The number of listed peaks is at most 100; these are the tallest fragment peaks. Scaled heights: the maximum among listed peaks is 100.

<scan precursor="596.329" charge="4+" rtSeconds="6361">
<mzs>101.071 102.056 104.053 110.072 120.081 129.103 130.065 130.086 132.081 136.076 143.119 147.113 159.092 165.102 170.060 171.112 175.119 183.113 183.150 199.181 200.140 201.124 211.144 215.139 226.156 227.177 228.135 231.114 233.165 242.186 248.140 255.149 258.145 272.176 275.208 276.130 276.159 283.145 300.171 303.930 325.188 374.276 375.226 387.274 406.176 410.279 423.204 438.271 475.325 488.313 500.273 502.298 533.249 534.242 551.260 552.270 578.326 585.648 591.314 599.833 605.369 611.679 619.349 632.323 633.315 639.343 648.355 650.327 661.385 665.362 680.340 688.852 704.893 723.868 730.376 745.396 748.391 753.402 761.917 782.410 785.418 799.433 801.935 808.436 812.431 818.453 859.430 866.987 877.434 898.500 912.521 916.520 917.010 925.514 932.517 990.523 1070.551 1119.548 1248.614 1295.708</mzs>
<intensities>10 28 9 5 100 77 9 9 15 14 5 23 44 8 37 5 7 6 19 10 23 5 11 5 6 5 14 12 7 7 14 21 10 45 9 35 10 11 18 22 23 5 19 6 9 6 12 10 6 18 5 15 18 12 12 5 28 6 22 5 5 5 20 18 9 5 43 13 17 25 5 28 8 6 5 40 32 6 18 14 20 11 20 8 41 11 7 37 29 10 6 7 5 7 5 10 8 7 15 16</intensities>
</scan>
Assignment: QFFQVPLNIPKDFFGETVKK
ID confidence: 99%
Calculated monoisotopic mass: 2381.2784 Da; Intensity explained: 41%; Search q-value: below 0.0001; From protein: Glutathione S-transferase kappa 1 (Gstk1, Q9DCM2); Position in protein: 75-94; Taxon: Mus musculus; Measured neutral mass: 2381.287 Da; Stretches of unproven order: Q1-F3, D12-F14, G15-E16
Peak assignments: 120.081 [immonium F], 129.103 [y(1)-H2O], 648.355 [y(11)++], 866.987 [y(15)++], 578.326 [y(15)+++], 102.056 [immonium E], 325.188 [internal QVP], 147.113 [y(1)], 591.314 [y(10)-NH3++], 761.917 [y(13)++], 632.323 [b(5)-H2O], 533.249 [b(4)-H2O], 661.385 [y(6)], 1295.708 [y(11)], 248.140 [a(2)], 650.327 [b(5)], 534.242 [b(4)-NH3], 423.204 [b(3)], 551.260 [b(4)], 818.453 [y(14)++], 101.071 [a(1)], 438.271 [internal QVPL], 130.086 [y(1)-NH3], 275.208 [y(2)], 406.176 [b(3)-NH3], 704.893 [y(12)++], 1070.551 [y(9)], 916.520 [y(16)++], 475.325 [y(4)], 753.402 [y(13)-NH3++], 639.343 [y(11)-H2O++], 599.833 [y(10)++], 374.276 [y(3)]
Likely also present: WLIKEELEEMLVEK (3+, m/z 596.99): 300.171 [b(2)], 375.226 [y(3)], 619.349 [y(5)], 748.391 [y(6)], 799.433 [b(6)], 877.434 [y(7)], 912.521 [b(7)], 990.523 [y(8)]

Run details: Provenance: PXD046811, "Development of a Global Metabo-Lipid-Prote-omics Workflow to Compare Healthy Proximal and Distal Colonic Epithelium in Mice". Sampled organism(s): Mus musculus. Recorded for this sample: genotype: wild type; health: healthy. Enzyme: trypsin. MS instrument: Q Exactive HF-X | fragmentation: HCD.